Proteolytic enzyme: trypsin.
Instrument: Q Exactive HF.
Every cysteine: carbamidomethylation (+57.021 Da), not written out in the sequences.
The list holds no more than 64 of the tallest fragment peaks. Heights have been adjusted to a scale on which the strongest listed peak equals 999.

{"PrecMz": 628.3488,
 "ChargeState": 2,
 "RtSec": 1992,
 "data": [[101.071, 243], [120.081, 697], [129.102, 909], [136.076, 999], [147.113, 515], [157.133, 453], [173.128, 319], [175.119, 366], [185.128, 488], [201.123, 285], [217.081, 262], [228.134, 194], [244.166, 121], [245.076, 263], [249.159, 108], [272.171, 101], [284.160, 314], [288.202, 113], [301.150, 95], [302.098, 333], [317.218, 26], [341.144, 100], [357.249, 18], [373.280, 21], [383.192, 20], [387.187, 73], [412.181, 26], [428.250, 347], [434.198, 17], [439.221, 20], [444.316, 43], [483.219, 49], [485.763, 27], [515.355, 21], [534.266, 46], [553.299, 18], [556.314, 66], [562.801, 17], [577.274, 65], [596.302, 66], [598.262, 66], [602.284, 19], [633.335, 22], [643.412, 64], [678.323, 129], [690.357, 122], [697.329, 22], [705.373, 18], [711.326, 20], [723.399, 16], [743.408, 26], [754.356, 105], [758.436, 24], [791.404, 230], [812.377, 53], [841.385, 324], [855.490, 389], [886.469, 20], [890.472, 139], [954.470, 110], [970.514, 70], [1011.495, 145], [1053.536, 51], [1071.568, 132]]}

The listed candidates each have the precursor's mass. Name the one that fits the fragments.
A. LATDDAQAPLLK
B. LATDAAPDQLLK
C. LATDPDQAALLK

C

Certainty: high
Labelled peaks: y1-18 = 129.102 | y1 = 147.113 | b2 = 185.128 | a2 = 157.133 | y8 = 855.490 | y8(2+) = 428.250 | immonium Q = 101.071 | y10 = 1071.568 | internal PDQ = 341.144 | y9 = 970.514 | internal PDQAAL = 596.302 | y6 = 643.412 | b8 = 812.377 | internal PDQAA = 483.219 | y4 = 444.316 | y9(2+) = 485.763 | internal PDQA = 412.181 | y7 = 758.436 | y5 = 515.355 | y3 = 373.280 | b4-18 = 383.192 | y11-18(2+) = 562.801